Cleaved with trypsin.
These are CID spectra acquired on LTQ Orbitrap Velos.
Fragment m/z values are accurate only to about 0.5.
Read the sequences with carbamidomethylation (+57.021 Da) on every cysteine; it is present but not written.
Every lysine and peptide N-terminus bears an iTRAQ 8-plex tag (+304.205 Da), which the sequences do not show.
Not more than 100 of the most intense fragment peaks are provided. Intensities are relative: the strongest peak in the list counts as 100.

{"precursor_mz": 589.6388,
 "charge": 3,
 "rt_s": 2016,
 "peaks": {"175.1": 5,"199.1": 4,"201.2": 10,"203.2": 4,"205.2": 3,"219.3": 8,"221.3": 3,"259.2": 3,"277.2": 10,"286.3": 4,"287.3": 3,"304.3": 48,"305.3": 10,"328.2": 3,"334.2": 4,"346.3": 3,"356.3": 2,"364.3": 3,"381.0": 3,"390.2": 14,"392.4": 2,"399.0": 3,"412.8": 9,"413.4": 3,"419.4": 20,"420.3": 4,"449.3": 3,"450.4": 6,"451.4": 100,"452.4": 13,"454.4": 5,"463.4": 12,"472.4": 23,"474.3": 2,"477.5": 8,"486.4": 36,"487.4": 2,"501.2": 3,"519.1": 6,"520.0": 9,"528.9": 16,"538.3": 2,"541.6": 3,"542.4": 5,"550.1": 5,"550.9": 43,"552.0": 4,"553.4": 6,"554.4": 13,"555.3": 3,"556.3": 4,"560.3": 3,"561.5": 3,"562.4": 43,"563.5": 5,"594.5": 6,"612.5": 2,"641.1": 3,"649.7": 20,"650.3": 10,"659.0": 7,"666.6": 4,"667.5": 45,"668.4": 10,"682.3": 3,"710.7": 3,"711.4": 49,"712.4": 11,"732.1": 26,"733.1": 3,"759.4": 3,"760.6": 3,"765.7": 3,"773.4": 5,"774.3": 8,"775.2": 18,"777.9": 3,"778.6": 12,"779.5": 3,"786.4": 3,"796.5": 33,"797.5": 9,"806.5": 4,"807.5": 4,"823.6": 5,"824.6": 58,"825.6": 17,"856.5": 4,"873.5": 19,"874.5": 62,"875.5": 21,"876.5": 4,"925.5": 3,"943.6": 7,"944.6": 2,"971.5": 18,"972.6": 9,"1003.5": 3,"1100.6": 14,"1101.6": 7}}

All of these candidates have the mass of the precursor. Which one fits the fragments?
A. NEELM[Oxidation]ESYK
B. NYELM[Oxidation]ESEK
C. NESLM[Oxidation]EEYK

Selected: B, NYELM[Oxidation]ESEK.

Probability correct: 0.99
Interpreted peaks: 451.4 is y1 | 824.6 is b4 | 711.4 is b3 | 667.5 is y3 | 562.4 is y2-H2O | 550.9 is b6++ | 486.4 is b5++ | 796.5 is y4 | 472.4 is y5++ | 419.4 is b1 | 971.5 is b5 | 825.6 is b4 isotope | 528.9 is y6++ | 1100.6 is b6 | 452.4 is y1 isotope | 554.4 is a2 | 463.4 is y5-H2O++ | 712.4 is b3 isotope | 668.4 is y3 isotope | 797.5 is y4 isotope | 412.8 is b4++ | 520.0 is y6-H2O++ | 972.6 is b5 isotope | 477.5 is b5-H2O++ | 1101.6 is b6 isotope | 943.6 is y5 | 806.5 is b4-H2O | 420.3 is b1 isotope | 399.0 is y4++ | 944.6 is y5 isotope